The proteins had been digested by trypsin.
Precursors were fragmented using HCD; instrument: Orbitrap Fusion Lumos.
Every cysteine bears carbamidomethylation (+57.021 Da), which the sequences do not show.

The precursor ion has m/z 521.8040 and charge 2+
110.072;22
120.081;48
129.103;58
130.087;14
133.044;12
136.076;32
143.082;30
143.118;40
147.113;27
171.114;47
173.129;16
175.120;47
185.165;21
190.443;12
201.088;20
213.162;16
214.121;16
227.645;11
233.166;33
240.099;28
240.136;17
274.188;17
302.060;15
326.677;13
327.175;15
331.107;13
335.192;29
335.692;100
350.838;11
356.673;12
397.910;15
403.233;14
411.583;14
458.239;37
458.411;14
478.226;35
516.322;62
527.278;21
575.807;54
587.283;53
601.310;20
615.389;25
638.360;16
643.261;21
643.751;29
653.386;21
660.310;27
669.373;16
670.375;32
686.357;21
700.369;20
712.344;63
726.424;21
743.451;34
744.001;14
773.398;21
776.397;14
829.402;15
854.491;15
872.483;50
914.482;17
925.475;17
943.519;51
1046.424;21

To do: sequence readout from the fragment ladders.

The precursor's neutral mass is 1041.593 Da, given m/z 521.8040 and charge 2+.

With water plus a proton (19.018) as the starting point, the y ladder from the C-terminus reads:
y1 147.113: +128.095 = K
y3 403.233: +256.120 = perhaps Q + Q
y4 516.322: +113.089 = L/I
y5 615.389: +99.067 = V
y6 743.451: +128.062 = Q
y7 872.483: +129.032 = E
y8 943.519: +71.036 = A
From the end of the y ladder to the whole peptide (MH+): 99.08 = V

b-ion series, N-terminus onward, starting at 1.007 (a proton):
b2 171.114: +170.107 = a gap that could be A + V, or G + L/I
b(n) 527.278: +356.164 = a gap, left open

That gives VAEQVL[256.120]K; these steps do not settle the rest. L = Leu or Ile.

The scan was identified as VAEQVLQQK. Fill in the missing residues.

- QQ: calculated 256.117, observed 256.120
Total: 1041.582 Da calculated, 1041.593 Da from the precursor.

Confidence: firm
Annotated peaks: y1-H2O+ = 129.103 | y1-NH3+ = 130.087 | a2+ = 143.118 | y1+ = 147.113 | b2+ = 171.114 | y3+ = 403.233 | y4+ = 516.322 | b5+ = 527.278 | y5+ = 615.389 | y6-NH3+ = 726.424 | y6+ = 743.451 | y7-H2O+ = 854.491 | y7+ = 872.483 | y8+ = 943.519